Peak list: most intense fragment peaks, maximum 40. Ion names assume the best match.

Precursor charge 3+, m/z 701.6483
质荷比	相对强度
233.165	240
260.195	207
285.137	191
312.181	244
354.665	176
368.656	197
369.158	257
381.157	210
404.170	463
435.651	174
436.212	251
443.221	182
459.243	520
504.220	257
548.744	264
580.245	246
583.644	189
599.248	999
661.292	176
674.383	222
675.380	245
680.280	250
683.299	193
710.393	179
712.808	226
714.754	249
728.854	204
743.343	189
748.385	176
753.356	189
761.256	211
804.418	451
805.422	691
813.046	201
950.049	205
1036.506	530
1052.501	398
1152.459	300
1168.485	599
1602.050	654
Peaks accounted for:
* 312.181 = y2
* 368.656 = b6^2
* 404.170 = b7^2
* 459.243 = y3
* 599.248 = b5
* 804.418 = y6
* 1036.506 = y8
* 1168.485 = b10
Interpretation: [Delta:H(2)C(2)]-PSQMEHAMETMMLTFHR (75%); alternatively something else (25%)

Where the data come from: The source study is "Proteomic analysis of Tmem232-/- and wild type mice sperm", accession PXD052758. The sample under study is from Mus musculus. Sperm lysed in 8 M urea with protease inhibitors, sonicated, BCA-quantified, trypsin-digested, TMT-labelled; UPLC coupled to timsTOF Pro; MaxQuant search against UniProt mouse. Sample details: material: sperm from caudal epididymis; time: 8 weeks old; multiplexed genotypes: Tmem232 knockout and wild type. Protein cleavage by trypsin. The experiment used timsTOF Pro as its mass spectrometer. Fragment peaks have been charge-reduced to 1+ wherever their charge could be determined.